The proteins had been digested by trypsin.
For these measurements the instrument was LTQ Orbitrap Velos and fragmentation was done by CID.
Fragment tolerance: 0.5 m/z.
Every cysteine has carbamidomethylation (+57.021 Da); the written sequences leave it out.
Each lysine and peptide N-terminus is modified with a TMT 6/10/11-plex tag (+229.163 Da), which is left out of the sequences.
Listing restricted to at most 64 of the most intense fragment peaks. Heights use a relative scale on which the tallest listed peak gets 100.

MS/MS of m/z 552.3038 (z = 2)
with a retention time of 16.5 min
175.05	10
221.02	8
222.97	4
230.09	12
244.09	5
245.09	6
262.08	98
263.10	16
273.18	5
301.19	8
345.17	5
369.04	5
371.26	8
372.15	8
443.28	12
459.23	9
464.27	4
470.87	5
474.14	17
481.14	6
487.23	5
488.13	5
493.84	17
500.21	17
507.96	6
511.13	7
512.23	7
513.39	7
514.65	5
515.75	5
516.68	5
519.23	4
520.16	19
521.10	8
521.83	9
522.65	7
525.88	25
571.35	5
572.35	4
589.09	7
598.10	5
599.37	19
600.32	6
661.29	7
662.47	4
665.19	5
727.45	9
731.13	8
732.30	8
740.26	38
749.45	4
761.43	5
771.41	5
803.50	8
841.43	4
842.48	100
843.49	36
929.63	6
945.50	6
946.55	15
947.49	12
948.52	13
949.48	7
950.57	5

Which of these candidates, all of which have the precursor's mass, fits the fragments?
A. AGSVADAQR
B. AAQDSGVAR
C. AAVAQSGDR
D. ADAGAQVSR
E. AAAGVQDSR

The peptide is AAAGVQDSR (E).

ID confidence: 99%
Identified fragments: {"b7": 842.48, "y2": 262.08, "b7 isotope": 843.49, "b5": 599.37, "b4": 500.21, "b3": 443.28, "y1": 175.05, "b6": 727.45, "b1": 301.19, "b2": 372.15, "y8": 803.50, "y7": 732.30, "y6": 661.29, "b5 isotope": 600.32, "y2-NH3": 245.09, "a1": 273.18, "y4-NH3": 488.13, "y4-H2O": 487.23, "a5": 571.35}